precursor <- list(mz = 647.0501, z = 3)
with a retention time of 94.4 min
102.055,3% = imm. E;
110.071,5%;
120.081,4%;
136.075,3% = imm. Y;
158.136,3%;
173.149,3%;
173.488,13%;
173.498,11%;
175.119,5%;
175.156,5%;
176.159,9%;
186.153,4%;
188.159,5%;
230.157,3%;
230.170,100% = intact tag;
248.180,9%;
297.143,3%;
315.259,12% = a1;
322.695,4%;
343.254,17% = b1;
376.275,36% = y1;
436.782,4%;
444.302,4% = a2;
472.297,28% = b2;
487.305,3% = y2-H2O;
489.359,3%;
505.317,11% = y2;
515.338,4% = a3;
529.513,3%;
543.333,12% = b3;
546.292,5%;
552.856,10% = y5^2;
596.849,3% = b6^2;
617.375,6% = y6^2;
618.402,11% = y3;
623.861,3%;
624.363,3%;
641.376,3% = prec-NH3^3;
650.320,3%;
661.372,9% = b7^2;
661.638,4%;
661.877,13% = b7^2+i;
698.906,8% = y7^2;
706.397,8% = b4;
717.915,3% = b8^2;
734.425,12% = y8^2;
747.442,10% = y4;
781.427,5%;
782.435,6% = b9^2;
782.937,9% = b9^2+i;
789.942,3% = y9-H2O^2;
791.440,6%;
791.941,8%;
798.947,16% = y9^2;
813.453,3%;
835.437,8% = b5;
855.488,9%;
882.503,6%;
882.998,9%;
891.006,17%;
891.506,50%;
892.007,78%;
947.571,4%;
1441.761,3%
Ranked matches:
1) (+229.16)-IEAYEK(+229.16)ELEK(+229.16), very strong, 99%
Elemental formula: C80[13C]12H150N15[15N]3O26; Share of listed intensity explained: 54%; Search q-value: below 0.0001; Neutral mass: 1938.128 Da; Order taken from the database: none

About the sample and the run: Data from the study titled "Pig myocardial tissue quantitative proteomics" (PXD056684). Species sampled: Sus scrofa domesticus. The study asks how low cumulative doses of doxorubicin affect the myocardium of pigs with pre-existing left ventricular pressure overload from aortic banding. Sixteen pigs were split into control, doxorubicin, banding and banding plus doxorubicin groups, and the heart tissue was analysed by TMT10plex quantitative proteomics, with groups mixed within each multiplex run. Experimental condition: strain: Large White; material: myocardial tissue. The proteins underwent trypsin digestion. Peptides were fragmented with HCD and the spectra were recorded on Orbitrap Fusion.